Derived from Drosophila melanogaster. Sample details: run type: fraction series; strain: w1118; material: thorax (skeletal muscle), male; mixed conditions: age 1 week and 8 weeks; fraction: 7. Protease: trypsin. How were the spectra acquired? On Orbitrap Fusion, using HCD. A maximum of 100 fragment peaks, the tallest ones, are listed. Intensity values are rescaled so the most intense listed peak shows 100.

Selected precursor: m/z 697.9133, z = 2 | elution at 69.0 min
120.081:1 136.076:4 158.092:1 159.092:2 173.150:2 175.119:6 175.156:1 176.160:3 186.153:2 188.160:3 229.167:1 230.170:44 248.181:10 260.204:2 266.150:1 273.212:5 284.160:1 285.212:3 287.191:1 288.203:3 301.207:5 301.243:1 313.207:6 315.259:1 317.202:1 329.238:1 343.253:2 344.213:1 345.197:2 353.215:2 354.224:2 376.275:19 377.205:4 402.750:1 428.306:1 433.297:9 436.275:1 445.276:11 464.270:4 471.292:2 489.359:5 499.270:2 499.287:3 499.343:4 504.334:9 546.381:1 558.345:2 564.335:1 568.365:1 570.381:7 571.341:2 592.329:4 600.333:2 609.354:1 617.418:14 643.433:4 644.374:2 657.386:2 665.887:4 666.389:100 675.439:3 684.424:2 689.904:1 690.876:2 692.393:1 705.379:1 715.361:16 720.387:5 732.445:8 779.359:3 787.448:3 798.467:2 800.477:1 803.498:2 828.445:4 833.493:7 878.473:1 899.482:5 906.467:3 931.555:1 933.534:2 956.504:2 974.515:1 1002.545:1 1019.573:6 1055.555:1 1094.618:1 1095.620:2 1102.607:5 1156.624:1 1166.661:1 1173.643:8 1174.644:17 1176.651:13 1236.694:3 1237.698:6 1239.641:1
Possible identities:
1) [TMT6plex]-AYQQWLK[TMT6plex] [90%]
Modified residues: a TMT 6/10/11-plex tag on the N-terminus and a TMT 6/10/11-plex tag on K7
Intensity explained: 23%
Cleavages seen: 6 of 6
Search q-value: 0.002
Protein match: GH01974p (Nepl15, Q95U74)
Organism: Drosophila melanogaster
Measured neutral mass: 1393.812 Da
Order not shown by the fragments: none
Assignments: y1 +K[TMT6plex] = 376.275; y2 +L = 489.359; y3 +W = 675.439; y4 +Q = 803.498; y5 +Q = 931.555; y6 +Y = 1094.618; b1 +[TMT6plex]-A = 301.207; b2 +Y = 464.270; b3 +Q = 592.329; b4 +Q = 720.387; b5 +W = 906.467; a1 = 273.212; a2 = 436.275; a3 = 564.335; a4 = 692.393; a5 = 878.473; Y immonium = 136.076; W immonium = 159.092; whole tag = 230.170